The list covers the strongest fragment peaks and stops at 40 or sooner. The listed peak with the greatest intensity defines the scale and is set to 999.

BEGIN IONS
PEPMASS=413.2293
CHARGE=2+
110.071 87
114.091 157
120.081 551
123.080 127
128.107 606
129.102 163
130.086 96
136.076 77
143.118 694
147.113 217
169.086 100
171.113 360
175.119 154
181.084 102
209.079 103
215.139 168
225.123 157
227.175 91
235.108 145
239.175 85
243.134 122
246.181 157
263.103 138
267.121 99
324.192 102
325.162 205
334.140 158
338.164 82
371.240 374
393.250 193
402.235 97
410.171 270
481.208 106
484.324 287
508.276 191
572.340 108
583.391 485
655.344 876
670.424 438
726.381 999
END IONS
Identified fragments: {"147.113": "y1", "246.181": "y2", "393.250": "y3", "508.276": "y4", "655.344": "y5", "726.381": "y6", "171.113": "b2", "129.102": "y1-H2O", "130.086": "y1-NH3", "143.118": "a2", "235.108": "FD-CO internal", "263.103": "FD internal", "334.140": "AFD internal", "410.171": "FDF internal", "481.208": "AFDF internal", "120.081": "F immonium"}
What it could be:
* VAFDFVK, probability 0.99
Modifications: none | Chemical formula: C41H60N8O10 | Calculated mass: 824.4432 Da | Precursor mass error: +1.0 ppm | Matched intensity: 55% | Bond coverage: 6 of 6 | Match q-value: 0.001 | Measured neutral mass: 824.444 Da

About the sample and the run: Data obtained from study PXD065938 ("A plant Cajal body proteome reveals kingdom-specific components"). The sample comes from Nicotiana benthamiana. Sample conditions: material: leaf nuclear fractions and isolated Cajal bodies; extract: fluorescence-activated sorted nuclei and particles, crosslink reversed; method: label-free, Orbitrap Exploris 480, top20 HCD; pooled peak list. Protein cleavage by trypsin. Where isotope peaks gave a fragment's charge, it was converted to its singly charged m/z.